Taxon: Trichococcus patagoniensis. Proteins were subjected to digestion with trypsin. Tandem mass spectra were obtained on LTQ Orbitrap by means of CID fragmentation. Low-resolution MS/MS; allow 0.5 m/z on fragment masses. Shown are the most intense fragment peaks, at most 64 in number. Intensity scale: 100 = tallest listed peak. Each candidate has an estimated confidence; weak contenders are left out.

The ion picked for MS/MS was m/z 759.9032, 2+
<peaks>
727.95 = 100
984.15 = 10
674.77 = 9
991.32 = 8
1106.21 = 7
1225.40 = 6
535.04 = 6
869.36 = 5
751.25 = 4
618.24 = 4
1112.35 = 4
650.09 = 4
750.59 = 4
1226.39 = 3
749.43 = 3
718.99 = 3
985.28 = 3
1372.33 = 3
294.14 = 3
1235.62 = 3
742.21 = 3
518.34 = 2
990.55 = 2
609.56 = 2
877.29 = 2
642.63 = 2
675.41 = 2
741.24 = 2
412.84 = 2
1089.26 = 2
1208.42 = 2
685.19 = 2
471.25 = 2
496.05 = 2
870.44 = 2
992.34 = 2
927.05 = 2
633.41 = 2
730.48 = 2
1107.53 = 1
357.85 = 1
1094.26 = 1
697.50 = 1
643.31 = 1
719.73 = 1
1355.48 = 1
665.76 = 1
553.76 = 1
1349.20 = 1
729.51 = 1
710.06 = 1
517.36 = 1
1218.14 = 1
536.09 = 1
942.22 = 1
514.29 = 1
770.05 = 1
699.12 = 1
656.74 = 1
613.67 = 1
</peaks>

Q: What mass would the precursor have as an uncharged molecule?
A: Subtract 1.00728 from the m/z and multiply the result by 2: 1517.792 Da.

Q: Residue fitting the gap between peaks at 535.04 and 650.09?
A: The observed gap, 115.05, agrees with the residue mass of aspartate (D), 115.03.

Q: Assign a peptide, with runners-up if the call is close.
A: {"GIIEDNKVDQIM[+15.9949]K": "99%"}

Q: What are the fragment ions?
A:
y2: 294.14
y4: 535.04
y4 isotope: 536.09
y10^2+: 618.24
y5: 650.09
y11^2+: 674.77
a7: 742.21
b8: 869.36
b8 isotope: 870.44
y7: 877.29
b9: 984.15
b9 isotope: 985.28
y8: 991.32
y8 isotope: 992.34
y9: 1106.21
b10: 1112.35
b11: 1225.40
b11 isotope: 1226.39
b12: 1372.33

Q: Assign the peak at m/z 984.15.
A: What appears at m/z 984.15 is b9, namely the first 9 residues (GIIEDNKVD), charge 1+.

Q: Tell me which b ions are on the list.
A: b8, b9, b10, b11 and b12.

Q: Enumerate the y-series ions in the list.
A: y2, y4, y5, y7, y8, y9, y10 and y11.

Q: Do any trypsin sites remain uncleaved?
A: 1 skipped, after K7.